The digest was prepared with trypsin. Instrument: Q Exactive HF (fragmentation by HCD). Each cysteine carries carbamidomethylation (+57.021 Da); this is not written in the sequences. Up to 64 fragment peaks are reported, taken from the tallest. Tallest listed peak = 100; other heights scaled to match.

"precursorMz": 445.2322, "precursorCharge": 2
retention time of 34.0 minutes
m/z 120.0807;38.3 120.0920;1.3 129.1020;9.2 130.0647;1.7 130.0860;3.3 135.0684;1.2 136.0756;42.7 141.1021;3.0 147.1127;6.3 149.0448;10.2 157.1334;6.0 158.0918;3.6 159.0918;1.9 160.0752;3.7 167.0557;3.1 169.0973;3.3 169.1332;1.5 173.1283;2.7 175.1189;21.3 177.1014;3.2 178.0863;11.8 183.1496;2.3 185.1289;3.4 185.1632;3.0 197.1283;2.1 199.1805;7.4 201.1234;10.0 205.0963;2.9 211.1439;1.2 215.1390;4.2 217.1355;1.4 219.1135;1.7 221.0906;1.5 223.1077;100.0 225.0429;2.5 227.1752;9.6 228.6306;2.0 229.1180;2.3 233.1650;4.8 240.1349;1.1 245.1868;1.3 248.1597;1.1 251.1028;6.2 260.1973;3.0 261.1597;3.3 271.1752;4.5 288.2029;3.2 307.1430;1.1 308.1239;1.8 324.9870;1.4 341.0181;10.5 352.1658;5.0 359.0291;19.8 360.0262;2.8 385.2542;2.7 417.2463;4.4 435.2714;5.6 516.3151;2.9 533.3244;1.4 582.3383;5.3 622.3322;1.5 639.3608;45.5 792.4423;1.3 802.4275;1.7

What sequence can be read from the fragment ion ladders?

Precursor: m/z 445.2322; charge: 2+; neutral mass: 888.450 Da.

y series, read from the C-terminus, starting from water plus a proton (19.018):
y1 175.1189: +156.1011 = R
y2 288.2029: +113.0840 = L/I
y3 435.2714: +147.0685 = F
y4 582.3383: +147.0669 = F
y5 639.3608: +57.0225 = G
y6 802.4275: +163.0667 = Y
From the last y ion to the intact peptide (MH+): 87.03 = S

b series, read from the N-terminus, starting from a proton (1.007):
b2 251.1028: +250.0955 = a gap consistent with S + Y
b3 308.1239: +57.0211 = G

Answer: the peptide is SYGFFLR, with calculated mass 888.449 Da. Telling L from I takes more than these masses.

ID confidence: 0.99
Peak labels:
  223.1077 a2
  639.3608 y5
  136.0756 immonium Y
  120.0807 immonium F
  175.1189 y1
  251.1028 b2
  435.2714 y3
  582.3383 y4
  352.1658 int. GFF
  233.1650 int. FL-CO
  271.1752 y2-NH3
  158.0918 y1-NH3
  261.1597 int. FL
  177.1014 int. GF-CO
  288.2029 y2
  205.0963 int. GF
  308.1239 b3
  802.4275 y6
  221.0906 int. YG
  622.3322 y5-NH3